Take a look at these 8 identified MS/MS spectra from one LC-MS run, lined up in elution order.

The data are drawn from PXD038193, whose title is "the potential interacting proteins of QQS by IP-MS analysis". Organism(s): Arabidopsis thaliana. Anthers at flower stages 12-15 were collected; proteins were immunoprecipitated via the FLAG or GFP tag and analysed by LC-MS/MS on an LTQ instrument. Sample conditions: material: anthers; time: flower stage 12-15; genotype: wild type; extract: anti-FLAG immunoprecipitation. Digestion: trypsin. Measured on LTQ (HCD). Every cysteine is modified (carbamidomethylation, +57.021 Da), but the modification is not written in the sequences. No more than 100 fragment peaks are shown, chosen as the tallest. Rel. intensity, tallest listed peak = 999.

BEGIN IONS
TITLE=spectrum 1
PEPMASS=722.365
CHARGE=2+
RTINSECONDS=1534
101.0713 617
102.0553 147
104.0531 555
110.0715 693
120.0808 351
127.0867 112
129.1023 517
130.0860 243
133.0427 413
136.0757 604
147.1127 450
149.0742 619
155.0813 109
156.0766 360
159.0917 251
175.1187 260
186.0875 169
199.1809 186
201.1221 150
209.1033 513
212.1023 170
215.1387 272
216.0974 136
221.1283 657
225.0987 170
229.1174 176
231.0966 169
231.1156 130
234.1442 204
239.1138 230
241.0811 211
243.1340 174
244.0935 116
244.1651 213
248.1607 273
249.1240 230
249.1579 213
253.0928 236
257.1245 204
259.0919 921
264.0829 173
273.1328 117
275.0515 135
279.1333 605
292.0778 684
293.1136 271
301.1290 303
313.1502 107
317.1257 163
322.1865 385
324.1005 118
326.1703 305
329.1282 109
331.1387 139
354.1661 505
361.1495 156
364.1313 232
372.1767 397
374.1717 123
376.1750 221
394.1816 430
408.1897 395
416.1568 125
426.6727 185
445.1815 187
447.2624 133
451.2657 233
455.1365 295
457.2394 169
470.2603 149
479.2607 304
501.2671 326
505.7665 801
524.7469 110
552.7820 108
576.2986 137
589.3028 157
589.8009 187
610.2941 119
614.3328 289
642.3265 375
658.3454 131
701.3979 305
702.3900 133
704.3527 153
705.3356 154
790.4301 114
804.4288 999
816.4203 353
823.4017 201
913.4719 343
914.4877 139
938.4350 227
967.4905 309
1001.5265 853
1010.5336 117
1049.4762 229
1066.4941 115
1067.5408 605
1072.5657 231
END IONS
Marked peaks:
y1 +K 147.1127
y2 +S 234.1442
y5 +ENV 576.2986
y7 +TL 790.4301
y9 +PN 1001.5265
y9^2 501.2671
y10 +A 1072.5657
b2 +EE 259.0919
b3 +I 372.1767
y1-H2O 129.1023
y1-NH3 130.0860
b2-H2O 241.0811
b3-H2O 354.1661
a1 102.0553
a2 231.0966
Candidate: EEIAPNTLENVSK - very likely
Explained intensity: 19%; Neutral mass: 1442.715 Da

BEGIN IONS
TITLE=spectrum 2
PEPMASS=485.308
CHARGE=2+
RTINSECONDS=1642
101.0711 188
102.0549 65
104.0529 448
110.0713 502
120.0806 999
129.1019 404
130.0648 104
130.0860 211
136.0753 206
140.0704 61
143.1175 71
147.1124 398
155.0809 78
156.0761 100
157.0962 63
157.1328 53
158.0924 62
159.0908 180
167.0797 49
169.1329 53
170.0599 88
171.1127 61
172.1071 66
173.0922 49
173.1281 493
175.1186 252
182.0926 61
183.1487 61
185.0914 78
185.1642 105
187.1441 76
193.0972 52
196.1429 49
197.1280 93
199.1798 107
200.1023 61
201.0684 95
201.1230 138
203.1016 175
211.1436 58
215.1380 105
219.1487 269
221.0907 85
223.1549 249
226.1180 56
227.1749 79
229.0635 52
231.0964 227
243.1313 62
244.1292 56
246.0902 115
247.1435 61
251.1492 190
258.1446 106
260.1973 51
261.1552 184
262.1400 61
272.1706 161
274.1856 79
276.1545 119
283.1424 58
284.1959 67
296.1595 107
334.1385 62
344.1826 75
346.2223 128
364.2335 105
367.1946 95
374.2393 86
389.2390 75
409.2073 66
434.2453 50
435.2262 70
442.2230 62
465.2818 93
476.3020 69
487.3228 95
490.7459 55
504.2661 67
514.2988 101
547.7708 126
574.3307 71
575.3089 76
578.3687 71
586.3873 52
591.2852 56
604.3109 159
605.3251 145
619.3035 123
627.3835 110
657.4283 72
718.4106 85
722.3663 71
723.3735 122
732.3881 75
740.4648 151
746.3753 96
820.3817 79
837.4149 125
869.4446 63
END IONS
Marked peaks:
y1 +K 147.1124
y2 +N 261.1552
y3 +I 374.2393
y4 +I 487.3228
y5 +V 586.3873
y6 +A 657.4283
b2 +QA 200.1023
y1-H2O 129.1019
y1-NH3 130.0860
y2-NH3 244.1292
b2-H2O 182.0926
b3-NH3 296.1595
b4-NH3 367.1946
b5-H2O 465.2818
b6-H2O 578.3687
a1 101.0711
a2 172.1071
precursor-H2O^2 476.3020
Candidate: QALAVIINK - near certain
Explained intensity: 19%; Neutral mass: 968.601 Da
Likely co-fragmented peptide: HIIPVFDK, charge 2, m/z 484.78; its peaks: b2 251.1492, y2 262.1400, b3 364.2335, y3 409.2073, y5 605.3251, y6 718.4106

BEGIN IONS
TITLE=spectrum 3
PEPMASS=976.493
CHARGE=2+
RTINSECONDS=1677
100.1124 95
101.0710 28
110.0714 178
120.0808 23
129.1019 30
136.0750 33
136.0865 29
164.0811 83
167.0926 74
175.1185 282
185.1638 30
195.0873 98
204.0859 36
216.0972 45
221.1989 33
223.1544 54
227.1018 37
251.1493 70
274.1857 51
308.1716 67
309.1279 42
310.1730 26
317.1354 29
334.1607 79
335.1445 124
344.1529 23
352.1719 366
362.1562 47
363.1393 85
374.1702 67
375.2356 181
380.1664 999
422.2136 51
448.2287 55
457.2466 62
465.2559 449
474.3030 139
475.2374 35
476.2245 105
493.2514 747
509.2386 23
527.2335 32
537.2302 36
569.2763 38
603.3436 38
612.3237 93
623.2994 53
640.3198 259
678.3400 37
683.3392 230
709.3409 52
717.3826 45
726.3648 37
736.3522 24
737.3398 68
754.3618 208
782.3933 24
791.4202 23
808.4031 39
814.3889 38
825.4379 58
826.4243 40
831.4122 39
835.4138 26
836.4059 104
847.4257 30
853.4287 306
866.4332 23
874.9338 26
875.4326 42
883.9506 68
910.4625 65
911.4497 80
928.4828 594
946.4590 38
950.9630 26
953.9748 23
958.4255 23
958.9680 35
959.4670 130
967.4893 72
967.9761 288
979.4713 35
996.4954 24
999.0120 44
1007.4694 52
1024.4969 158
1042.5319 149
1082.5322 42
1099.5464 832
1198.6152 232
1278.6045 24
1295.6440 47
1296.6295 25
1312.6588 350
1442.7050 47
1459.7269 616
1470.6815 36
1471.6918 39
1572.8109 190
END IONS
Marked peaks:
y1 +R 175.1185
y2 +V 274.1857
y3 +T 375.2356
y4 +V 474.3030
y5 +E 603.3436
y6 +N 717.3826
y8 +PN 928.4828
y9 +N 1042.5319
y10 +G 1099.5464
y11 +V 1198.6152
y12 +N 1312.6588
y13 +F 1459.7269
y14 +I 1572.8109
y16^2 +GH 883.9506
b4 380.1664
b5 +I 493.2514
b6 +F 640.3198
b7 +N 754.3618
b8 +V 853.4287
b10 +GN 1024.4969
y8-NH3 911.4497
y12-NH3 1295.6440
y13-NH3 1442.7050
y16-NH3^2 875.4326
b4-H2O 362.1562
b4-NH3 363.1393
b5-H2O 475.2374
b5-NH3 476.2245
b7-H2O 736.3522
b7-NH3 737.3398
b8-H2O 835.4138
b8-NH3 836.4059
b10-NH3 1007.4694
a4 352.1719
a5 465.2559
a6 612.3237
a7 726.3648
a8 825.4379
a10 996.4954
precursor-H2O^2 967.4893
precursor-NH3^2 967.9761
internal-GH-CO 167.0926
internal-GH 195.0873
internal-HI-CO 223.1544
internal-HI 251.1493
internal-GHI 308.1716
internal-NGH 309.1279
internal-NGHI 422.2136
H immonium 110.0714
F immonium 120.0808
Candidate: ANGHIFNVGNPNNEVTVR - near certain
Explained intensity: 80%; Neutral mass: 1950.971 Da

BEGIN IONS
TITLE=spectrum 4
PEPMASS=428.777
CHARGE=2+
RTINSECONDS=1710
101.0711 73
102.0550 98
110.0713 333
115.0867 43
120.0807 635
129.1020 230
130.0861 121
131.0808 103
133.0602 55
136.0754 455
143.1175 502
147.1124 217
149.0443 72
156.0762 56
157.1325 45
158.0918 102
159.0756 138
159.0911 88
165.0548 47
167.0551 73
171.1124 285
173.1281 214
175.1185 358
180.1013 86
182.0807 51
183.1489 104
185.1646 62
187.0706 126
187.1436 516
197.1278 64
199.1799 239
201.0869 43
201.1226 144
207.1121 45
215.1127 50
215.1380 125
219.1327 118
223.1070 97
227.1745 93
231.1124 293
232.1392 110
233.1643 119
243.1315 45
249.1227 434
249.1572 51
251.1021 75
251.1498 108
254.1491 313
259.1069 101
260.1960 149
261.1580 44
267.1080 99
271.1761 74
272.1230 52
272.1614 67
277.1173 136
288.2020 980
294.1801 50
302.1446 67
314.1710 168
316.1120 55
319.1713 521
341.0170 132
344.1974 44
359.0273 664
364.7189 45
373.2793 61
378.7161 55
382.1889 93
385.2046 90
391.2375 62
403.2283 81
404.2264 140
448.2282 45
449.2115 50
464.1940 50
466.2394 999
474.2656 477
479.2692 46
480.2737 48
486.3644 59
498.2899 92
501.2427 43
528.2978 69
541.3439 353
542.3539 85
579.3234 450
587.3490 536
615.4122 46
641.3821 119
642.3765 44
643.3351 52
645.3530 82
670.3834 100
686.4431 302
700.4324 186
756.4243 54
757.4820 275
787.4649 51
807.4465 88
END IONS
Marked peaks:
y1 +K 147.1124
y2 +I 260.1960
y3 +L 373.2793
y4 +L 486.3644
y5 +E 615.4122
y6 +A 686.4431
y7 +A 757.4820
b2 +VA 171.1124
y1-H2O 129.1020
y1-NH3 130.0861
a2 143.1175
E immonium 102.0550
Candidate: VAAELLIK - very likely
Explained intensity: 14%; Neutral mass: 855.539 Da

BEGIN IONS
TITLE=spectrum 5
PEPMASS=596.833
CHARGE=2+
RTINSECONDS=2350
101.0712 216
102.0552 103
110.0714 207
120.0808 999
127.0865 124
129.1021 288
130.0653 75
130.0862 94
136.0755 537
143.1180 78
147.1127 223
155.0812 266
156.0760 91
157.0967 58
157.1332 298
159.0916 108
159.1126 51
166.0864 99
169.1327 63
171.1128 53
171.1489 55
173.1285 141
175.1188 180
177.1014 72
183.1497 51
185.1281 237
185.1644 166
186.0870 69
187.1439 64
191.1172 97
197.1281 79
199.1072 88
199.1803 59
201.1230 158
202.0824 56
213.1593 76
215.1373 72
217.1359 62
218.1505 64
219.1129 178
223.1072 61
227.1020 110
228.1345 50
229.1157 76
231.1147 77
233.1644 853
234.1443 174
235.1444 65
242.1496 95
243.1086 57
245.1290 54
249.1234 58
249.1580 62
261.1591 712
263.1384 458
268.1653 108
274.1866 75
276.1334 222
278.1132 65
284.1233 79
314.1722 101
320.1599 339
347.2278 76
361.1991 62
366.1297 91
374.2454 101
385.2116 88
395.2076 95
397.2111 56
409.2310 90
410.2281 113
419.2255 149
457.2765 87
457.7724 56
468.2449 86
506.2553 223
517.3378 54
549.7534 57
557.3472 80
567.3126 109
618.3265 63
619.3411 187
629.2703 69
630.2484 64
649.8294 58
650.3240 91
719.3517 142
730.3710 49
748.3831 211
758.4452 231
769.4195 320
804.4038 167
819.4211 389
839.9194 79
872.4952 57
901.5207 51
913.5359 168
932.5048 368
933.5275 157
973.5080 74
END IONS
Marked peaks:
y1 +K 147.1127
y2 +S 234.1443
y4 +GQ 419.2255
y5 +S 506.2553
y6 +L 619.3411
y7 +E 748.3831
y8 +A 819.4211
y9 +L 932.5048
b2 +LF 261.1591
b3 +L 374.2454
y1-H2O 129.1021
y1-NH3 130.0862
y7-H2O 730.3710
a2 233.1644
internal-LAE 314.1722
Q immonium 101.0712
E immonium 102.0552
F immonium 120.0808
Candidate: LFLAELSGQSK - near certain
Explained intensity: 37%; Neutral mass: 1191.651 Da

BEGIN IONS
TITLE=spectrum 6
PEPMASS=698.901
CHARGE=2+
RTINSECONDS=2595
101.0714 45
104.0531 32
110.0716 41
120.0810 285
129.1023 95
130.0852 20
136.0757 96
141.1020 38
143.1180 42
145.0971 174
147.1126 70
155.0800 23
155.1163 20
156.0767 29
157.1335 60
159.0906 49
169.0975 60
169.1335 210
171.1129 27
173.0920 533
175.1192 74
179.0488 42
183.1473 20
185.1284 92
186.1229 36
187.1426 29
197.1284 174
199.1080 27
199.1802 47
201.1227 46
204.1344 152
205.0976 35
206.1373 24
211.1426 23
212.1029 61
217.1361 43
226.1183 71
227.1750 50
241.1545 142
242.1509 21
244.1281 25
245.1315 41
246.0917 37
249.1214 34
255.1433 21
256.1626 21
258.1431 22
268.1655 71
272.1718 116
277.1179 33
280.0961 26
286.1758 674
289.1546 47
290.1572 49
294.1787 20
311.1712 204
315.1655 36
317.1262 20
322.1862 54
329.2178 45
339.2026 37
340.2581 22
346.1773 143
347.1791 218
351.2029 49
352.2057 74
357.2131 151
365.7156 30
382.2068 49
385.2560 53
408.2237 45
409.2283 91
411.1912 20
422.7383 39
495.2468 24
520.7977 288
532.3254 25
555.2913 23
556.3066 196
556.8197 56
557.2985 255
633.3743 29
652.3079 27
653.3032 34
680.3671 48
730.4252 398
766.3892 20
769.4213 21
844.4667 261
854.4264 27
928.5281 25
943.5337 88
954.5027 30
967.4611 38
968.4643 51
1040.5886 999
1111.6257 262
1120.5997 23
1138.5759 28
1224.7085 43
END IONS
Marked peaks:
y1 +R 175.1192
y2 +P 272.1718
y3 +L 385.2560
y4 +F 532.3254
y5 +T 633.3743
y6 +P 730.4252
y6^2 365.7156
y7 +N 844.4667
y7^2 422.7383
y8 +V 943.5337
y9 +P 1040.5886
y9^2 520.7977
y10 +A 1111.6257
y11 +I 1224.7085
b2 +TA 173.0920
b3 +I 286.1758
b4 +A 357.2131
y2-NH3 255.1433
b2-H2O 155.0800
b3-H2O 268.1655
b4-H2O 339.2026
a2 145.0971
a4 329.2178
internal-AP-CO 141.1020
internal-AI-CO 157.1335
internal-AP 169.0975
internal-PV-CO 169.1335
internal-PT-CO 171.1129
internal-LP-CO 183.1473
internal-AI 185.1284
internal-PV 197.1284
internal-PT 199.1080
internal-LP 211.1426
internal-NP 212.1029
internal-TF 249.1214
internal-PVN 311.1712
internal-PTF 346.1773
internal-APVN 382.2068
internal-PVNP 408.2237
F immonium 120.0810
Candidate: TAIAPVNPTFLPR - near certain
Explained intensity: 66%; Neutral mass: 1395.787 Da

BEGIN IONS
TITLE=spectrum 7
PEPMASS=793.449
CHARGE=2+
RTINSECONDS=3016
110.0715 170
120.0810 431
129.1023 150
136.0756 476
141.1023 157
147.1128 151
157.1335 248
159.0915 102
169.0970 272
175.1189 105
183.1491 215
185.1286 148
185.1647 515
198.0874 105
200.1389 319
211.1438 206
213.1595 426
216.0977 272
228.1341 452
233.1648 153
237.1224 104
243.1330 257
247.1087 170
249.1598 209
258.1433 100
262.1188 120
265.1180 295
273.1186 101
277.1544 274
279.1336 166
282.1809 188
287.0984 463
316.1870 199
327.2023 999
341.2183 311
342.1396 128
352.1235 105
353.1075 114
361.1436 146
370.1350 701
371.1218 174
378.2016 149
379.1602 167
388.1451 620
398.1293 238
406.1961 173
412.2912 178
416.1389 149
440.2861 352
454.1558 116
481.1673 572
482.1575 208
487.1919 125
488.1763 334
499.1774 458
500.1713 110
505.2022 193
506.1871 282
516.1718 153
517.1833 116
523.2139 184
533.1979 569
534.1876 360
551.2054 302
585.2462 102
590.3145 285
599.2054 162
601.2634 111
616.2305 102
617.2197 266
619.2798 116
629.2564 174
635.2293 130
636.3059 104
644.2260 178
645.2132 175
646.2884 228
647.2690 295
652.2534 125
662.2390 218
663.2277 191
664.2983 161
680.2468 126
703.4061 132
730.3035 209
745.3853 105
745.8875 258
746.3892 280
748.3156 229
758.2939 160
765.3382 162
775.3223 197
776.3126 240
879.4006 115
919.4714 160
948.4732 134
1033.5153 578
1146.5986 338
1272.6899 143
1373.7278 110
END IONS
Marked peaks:
y1 +K 147.1128
y5 590.3145
y8 +SEI 919.4714
y9 +N 1033.5153
y10 +I 1146.5986
y12 +NL 1373.7278
b2 +VL 213.1595
b3 +N 327.2023
b4 +L 440.2861
y1-H2O 129.1023
y2-H2O 258.1433
a2 185.1647
a4 412.2912
Candidate: VLNLINSEISNLEK - very likely
Explained intensity: 19%; Neutral mass: 1584.883 Da

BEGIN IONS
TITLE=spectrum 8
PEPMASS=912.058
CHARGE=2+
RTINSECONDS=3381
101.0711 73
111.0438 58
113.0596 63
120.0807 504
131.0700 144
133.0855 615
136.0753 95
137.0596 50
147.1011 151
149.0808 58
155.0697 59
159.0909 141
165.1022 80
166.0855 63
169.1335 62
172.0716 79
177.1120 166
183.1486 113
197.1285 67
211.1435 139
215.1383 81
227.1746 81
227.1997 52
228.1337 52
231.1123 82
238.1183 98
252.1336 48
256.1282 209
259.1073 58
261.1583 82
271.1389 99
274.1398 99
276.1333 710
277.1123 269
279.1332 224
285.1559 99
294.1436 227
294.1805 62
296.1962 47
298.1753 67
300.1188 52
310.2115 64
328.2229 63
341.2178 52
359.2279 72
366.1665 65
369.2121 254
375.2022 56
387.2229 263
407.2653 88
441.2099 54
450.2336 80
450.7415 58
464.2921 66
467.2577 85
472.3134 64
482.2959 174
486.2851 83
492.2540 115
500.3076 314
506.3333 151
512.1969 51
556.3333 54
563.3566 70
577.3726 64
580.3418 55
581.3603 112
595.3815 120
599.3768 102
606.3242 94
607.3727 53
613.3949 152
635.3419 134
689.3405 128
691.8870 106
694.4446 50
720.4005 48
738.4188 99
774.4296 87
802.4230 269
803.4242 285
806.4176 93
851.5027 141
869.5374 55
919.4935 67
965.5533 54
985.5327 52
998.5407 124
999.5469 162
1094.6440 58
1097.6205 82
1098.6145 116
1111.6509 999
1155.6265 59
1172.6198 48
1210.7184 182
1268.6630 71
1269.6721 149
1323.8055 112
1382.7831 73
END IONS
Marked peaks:
y2 +NK 261.1583
y5 +TMI 606.3242
y10 1111.6509
y10^2 556.3333
y11 +V 1210.7184
y12 +L 1323.8055
b3 +ATT 274.1398
b4 +L 387.2229
b5 +I 500.3076
b6 +L 613.3949
y10-NH3 1094.6440
b3-H2O 256.1282
b4-H2O 369.2121
b5-H2O 482.2959
b6-H2O 595.3815
b7-H2O 694.4446
a4 359.2279
a5 472.3134
internal-VPP 294.1805
internal-LVP 310.2115
internal-TLI 328.2229
internal-LVPP 407.2653
internal-PPVLV 506.3333
Candidate: ATTLILVPPVLVTMINK - very likely
Explained intensity: 30%; Neutral mass: 1822.101 Da